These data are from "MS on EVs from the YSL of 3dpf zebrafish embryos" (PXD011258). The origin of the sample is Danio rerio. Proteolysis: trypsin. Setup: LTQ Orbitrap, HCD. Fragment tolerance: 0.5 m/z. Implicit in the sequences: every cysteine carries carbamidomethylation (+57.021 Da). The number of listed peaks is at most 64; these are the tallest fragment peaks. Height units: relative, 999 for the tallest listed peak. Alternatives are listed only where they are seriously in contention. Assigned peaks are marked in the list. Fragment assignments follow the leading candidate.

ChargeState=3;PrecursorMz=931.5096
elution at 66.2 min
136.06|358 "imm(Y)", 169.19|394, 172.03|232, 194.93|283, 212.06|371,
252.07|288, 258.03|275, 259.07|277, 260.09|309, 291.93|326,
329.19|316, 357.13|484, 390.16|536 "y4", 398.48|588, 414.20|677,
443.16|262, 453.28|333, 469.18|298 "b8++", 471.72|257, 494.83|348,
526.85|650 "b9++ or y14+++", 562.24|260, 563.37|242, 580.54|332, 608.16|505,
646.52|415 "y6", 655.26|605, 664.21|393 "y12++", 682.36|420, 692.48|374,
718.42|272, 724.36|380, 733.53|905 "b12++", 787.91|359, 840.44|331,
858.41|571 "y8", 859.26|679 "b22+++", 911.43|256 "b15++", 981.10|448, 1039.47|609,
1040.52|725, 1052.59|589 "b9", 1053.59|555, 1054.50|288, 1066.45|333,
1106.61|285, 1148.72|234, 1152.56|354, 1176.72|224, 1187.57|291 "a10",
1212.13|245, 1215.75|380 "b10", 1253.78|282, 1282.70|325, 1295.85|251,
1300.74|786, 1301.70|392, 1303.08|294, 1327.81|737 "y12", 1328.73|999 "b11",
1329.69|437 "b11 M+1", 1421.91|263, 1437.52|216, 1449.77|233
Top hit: LKRPIELSDYIHPVCLPDKQTAAK
How sure: 99%
Mods: only the fixed ones
Explained intensity: 33%
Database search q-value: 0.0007
Protein match: Prothrombin (F2, P00735)
Position in protein: 471-494
Protein's organism: Bos taurus
Precursor neutral mass: 2791.507 Da
Residues the ladder does not order: L1-S8, P13-C15, P17-D18, K19-Q20, T21-A22, A23-K24